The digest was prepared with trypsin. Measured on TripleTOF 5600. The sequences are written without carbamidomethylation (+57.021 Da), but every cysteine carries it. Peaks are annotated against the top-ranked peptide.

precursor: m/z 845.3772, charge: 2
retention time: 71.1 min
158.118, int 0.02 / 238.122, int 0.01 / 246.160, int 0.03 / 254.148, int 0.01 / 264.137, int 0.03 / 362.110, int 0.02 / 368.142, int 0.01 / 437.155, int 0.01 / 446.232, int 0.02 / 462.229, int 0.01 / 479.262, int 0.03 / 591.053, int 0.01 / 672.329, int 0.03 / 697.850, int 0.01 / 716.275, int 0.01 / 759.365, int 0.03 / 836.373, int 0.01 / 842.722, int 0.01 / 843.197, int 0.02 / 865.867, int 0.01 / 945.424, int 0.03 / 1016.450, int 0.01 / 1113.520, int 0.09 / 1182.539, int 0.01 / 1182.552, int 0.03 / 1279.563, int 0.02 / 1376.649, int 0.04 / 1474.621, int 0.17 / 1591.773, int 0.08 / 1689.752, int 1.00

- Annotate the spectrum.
  246.160 is y2 +AR, 446.232 is y4 +AE, 672.329 is y6 +PE, 759.365 is y7 +S, 945.424 is y9 +GE, 1016.450 is y10 +A, 1113.520 is y11 +P, 1474.621 is y14 +PPS(ph), 1182.539 is y12-H3PO4, 1376.649 is y14-H3PO4, 479.262 is b5-H3PO4, 836.373 is parent-H2O²⁺, 1689.752 is parent, 362.110 is internal PPS(ph)

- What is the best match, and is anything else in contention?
  SKPPS(ph)PAGESPEAEAR [very high]

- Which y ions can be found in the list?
  y2, y4, y6, y7, y9, y10, y11 and y14.